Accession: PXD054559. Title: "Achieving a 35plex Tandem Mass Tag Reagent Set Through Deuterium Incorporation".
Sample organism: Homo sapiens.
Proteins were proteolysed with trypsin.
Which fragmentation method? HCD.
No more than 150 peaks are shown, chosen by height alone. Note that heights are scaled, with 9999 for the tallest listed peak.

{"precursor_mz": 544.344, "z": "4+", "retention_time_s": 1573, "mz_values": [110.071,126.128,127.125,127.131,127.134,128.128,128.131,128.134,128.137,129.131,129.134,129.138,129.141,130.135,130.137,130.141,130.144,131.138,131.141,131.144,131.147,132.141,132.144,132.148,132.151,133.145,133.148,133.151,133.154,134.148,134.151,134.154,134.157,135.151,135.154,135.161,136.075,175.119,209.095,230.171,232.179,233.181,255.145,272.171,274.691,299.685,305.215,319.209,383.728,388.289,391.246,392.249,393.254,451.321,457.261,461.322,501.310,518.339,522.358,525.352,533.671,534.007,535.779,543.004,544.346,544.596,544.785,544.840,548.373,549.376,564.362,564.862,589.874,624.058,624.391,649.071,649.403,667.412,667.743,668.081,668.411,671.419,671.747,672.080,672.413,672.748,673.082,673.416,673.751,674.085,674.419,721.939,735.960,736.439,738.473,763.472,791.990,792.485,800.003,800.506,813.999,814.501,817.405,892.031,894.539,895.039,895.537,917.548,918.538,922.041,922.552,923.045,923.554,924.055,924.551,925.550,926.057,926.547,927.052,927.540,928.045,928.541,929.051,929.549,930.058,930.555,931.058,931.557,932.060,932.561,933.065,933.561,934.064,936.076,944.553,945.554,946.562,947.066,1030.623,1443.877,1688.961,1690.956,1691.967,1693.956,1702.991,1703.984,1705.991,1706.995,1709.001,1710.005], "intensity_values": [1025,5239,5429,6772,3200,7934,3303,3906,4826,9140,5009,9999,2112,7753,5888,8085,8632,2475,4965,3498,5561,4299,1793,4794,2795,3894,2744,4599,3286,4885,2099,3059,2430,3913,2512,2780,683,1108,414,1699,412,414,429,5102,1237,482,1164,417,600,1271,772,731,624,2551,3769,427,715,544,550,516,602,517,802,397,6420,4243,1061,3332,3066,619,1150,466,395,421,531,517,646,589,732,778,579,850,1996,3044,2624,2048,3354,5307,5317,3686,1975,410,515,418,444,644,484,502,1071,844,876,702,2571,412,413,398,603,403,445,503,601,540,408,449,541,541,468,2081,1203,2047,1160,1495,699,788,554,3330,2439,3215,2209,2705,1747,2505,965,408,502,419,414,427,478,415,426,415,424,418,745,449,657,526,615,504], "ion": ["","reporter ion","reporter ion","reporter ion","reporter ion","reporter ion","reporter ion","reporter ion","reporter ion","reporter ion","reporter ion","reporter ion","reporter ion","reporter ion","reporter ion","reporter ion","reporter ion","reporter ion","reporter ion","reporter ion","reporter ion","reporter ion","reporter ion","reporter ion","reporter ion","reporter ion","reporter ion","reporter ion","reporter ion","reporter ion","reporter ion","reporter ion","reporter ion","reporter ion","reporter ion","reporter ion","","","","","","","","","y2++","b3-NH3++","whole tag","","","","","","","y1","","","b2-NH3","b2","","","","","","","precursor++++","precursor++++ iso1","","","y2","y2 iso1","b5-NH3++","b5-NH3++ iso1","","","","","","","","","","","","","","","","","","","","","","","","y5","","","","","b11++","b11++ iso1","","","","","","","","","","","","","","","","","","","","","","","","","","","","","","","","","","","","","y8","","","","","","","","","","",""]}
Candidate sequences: {"[+304.2071]-GRPPK[+304.2071]PLGGGTPK[+304.2071]": 0.99}
Molecular formula: C80[13C]21H171N21[15N]6O24; Monoisotopic mass: 2173.3517 Da; Cleavages seen: 5 of 12; Protein match: Sister chromatid cohesion protein PDS5 homolog B (PDS5B, Q9NTI5); Taxon: Homo sapiens